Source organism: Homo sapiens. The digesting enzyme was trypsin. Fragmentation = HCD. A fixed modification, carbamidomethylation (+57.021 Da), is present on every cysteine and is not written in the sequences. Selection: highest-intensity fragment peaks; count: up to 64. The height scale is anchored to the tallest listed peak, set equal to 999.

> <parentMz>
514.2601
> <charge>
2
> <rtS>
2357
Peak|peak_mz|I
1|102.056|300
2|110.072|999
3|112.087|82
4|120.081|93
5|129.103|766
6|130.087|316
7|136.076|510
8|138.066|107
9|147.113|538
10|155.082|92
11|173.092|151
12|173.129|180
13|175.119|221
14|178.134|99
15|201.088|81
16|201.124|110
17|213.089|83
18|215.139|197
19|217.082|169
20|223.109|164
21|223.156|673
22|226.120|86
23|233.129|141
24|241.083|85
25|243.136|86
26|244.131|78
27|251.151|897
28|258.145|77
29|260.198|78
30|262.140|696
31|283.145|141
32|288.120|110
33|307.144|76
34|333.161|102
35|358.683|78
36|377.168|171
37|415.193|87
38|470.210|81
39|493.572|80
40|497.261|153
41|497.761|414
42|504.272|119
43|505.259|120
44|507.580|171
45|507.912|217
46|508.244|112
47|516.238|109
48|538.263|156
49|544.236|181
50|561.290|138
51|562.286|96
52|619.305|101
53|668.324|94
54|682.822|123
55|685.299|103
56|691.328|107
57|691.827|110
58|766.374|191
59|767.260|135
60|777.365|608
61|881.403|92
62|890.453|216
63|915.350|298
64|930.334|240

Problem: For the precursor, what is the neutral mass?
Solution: 1026.506 Da, from (m/z − 1.00728) × 2.

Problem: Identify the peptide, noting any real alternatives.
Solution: HLSEALN(+0.98)DK
How sure: near certain

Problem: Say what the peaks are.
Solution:
ion	m/z
immonium E	102.06
immonium H	110.07
y1-H2O	129.10
y1-NH3	130.09
y1	147.11
int EA-CO	173.09
int LS-CO	173.13
int EA	201.09
int LS	201.12
int SE	217.08
a2	223.16
y2-H2O	244.13
b2	251.15
y2	262.14
int SEA	288.12
y3	377.17
b5	538.26
y5	561.29
b7	766.37
y7	777.37
b8	881.40
y8	890.45

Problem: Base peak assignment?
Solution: m/z 110.072, ion immonium H, the immonium ion of histidine.

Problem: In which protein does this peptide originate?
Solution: Exocyst complex component 7 (EXOC7, Q9UPT5), residues 338 to 346.